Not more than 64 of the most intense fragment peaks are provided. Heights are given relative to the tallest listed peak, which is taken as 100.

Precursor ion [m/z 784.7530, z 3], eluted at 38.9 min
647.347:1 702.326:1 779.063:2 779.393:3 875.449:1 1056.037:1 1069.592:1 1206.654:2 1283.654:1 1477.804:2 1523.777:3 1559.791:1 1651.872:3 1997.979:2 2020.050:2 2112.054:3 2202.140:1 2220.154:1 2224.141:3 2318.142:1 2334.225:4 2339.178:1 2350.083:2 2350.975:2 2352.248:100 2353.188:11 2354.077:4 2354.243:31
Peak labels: 875.449 -> y8 | 1283.654 -> y12 | 1997.979 -> y19 | 1056.037 -> y20(2+) | 2224.141 -> y21 | 1069.592 -> b10 | 1206.654 -> b11 | 647.347 -> b12(2+) | 1477.804 -> b14 | 2352.248 -> parent
Proposed peptides:
1. KIIDESGLNVHSAITLEEAANK (highly likely, 90%)
Calculated mass: 2351.2333 Da
Error: +1.7 ppm
Bonds covered: 7 of 21
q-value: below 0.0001
Measured neutral mass: 2351.237 Da

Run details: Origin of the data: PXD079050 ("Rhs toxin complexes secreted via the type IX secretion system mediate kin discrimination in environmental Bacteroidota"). The biological source of the sample is Chryseobacterium nematophagum. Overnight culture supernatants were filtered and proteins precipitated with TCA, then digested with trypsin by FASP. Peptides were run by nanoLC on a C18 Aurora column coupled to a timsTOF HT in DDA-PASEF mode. The sample: material: culture supernatant (secreted proteins); time: overnight culture; extract: TCA precipitation. Protease for the digest: trypsin. Spectrometer: timsTOF HT.